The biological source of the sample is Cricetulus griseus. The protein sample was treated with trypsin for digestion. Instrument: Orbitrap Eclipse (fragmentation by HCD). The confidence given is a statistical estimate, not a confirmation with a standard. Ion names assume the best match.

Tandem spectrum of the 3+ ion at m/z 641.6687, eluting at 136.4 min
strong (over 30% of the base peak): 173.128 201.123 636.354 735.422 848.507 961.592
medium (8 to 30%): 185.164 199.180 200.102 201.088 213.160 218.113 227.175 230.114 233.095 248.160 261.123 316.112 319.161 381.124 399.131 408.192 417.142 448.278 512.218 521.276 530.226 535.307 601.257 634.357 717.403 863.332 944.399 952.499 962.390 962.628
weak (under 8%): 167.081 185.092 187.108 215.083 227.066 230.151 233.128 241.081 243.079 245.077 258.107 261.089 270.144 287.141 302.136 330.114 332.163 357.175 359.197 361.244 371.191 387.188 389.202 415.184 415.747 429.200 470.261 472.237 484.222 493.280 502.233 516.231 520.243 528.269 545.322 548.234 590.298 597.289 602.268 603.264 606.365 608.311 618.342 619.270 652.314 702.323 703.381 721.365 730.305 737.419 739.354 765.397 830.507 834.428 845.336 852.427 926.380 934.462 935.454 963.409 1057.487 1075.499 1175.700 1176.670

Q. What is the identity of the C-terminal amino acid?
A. Residue: lysine (K).

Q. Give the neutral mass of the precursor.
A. Result 1921.984 Da; calc: (m/z − 1.00728) × 3.

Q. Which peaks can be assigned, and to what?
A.
y2 +TK	248.160
y3 +L	361.244
y4 +S	448.278
y5 +S	535.307
y6 +T	636.354
y7 +V	735.422
y8 +I	848.507
y9 +I	961.592
b2 +EM	261.089
b5 +SSI	548.234
b6 +A	619.270
b10	1075.499
y2-H2O	230.151
y6-H2O	618.342
y8-H2O(2+)	415.747
b2-H2O	243.079
b3-H2O	330.114
b4-H2O	417.142
b5-H2O	530.226
b7-H2O	730.305
b8-H2O	845.336
b9-H2O	944.399
b10-H2O	1057.487
a2	233.095
a5	520.243
int. SI-CO	173.128
int. VI-CO	185.164
int. II-CO	199.180
int. AE	201.088
int. SI	201.123
int. VI	213.160
int. ED-H2O	227.066
int. II	227.175
int. ED	245.077
int. AED	316.112
int. TSSL	389.202
int. AEDV	415.184
int. IAED	429.200

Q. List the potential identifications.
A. EMSSIAEDVIIVTSSLTK [99%]